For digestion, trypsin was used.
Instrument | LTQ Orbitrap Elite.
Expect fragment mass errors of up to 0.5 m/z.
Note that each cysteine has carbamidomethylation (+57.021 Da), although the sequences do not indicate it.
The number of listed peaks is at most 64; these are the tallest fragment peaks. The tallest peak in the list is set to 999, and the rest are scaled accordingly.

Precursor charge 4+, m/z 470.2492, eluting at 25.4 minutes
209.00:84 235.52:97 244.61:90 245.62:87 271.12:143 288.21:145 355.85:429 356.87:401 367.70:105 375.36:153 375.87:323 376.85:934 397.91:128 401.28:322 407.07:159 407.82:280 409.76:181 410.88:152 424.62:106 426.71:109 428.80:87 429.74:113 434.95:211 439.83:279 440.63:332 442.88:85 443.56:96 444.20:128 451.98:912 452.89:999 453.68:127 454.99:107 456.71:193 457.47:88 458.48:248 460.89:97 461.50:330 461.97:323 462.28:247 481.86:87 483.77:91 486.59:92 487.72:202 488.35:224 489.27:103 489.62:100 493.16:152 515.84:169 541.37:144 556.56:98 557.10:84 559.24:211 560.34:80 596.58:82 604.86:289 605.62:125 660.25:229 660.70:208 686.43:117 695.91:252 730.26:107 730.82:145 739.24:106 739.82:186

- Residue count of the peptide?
  Length: 17 residues.

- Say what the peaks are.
  y2 +IR = 288.21, y3 +L = 401.28, y4 +S = 488.35, y8 2+ = 452.89, y12 2+ = 686.43, b2 +AH = 209.00, b11 2+ = 596.58, b12 3+ +Q = 440.63, b13 2+ +A = 695.91, b7 2+ or b4-H2O = 375.36

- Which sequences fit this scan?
  AHALNKNPQCGQASLIR - near certain